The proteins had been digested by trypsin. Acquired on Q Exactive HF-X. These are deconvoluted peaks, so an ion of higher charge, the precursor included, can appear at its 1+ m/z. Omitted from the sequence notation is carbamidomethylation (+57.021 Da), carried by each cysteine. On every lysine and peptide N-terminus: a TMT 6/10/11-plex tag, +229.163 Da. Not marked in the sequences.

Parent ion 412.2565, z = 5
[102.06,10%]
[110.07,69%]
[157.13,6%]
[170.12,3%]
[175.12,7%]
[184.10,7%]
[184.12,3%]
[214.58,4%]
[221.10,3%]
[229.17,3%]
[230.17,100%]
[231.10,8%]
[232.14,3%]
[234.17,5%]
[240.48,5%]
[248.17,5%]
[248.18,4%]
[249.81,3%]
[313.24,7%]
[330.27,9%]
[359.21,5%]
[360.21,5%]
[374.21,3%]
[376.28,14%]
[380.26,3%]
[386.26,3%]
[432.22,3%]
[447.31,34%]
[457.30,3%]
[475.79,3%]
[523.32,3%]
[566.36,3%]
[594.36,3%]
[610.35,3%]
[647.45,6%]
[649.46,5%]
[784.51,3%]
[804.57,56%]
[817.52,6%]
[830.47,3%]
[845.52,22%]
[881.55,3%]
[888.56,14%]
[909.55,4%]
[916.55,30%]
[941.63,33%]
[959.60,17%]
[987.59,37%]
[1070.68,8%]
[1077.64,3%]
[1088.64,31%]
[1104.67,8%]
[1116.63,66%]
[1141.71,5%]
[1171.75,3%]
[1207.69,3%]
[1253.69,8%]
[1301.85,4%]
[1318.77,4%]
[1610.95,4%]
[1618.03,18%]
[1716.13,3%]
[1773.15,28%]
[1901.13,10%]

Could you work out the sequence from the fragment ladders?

The neutral mass of the precursor (m/z 412.2565, 5+) is 2056.246 Da.

Start at 19.018 (water plus a proton) and follow the y series from the C-terminus:
y1 376.28: +357.26 = K(+229.16)
y2 447.31: +71.03 = A
y3 804.57: +357.26 = K(+229.16)
y4 941.63: +137.06 = H
y5 1070.68: +129.05 = E
y6 1141.71: +71.03 = A
Remaining mass between the last y ion and MH+: 915.54 = a stretch that the mass alone does not identify

b ladder, starting at 1.007 for a proton, read from the N-terminus:
b1 359.21: +358.20 = E with the terminal +229.16
b3 845.52: +486.31 = a gap that fits E + K(+229.16) (order open)
b4 916.55: +71.03 = A
b5 987.59: +71.04 = A
b6 1116.63: +129.04 = E
b7 1253.69: +137.06 = H
b8 1610.95: +357.26 = K(+229.16)
From the last b ion to the whole peptide (MH+, less water): 428.29 = a gap that fits A + K(+229.16) (order open)

These singly charged ions give only part of the sequence: E[gap 486.31]AAEHKAK.

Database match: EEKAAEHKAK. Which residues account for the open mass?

486.31 Da is EK(tmt), whose residues add up to 486.300.
The whole peptide comes to 2056.245 Da, against 2056.246 measured.

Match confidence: 0.99
Peak identities:
| m/z | ion |
|---|---|
| 376.28 | y1 |
| 447.31 | y2 |
| 804.57 | y3 |
| 941.63 | y4 |
| 1070.68 | y5 |
| 1141.71 | y6 |
| 359.21 | b1 |
| 845.52 | b3 |
| 916.55 | b4 |
| 987.59 | b5 |
| 1116.63 | b6 |
| 1253.69 | b7 |
| 1610.95 | b8 |
| 817.52 | a3 |
| 888.56 | a4 |
| 959.60 | a5 |
| 1088.64 | a6 |
| 566.36 | internal HKA |
| 102.06 | Imm-E |
| 110.07 | Imm-H |
| 230.17 | tag ion |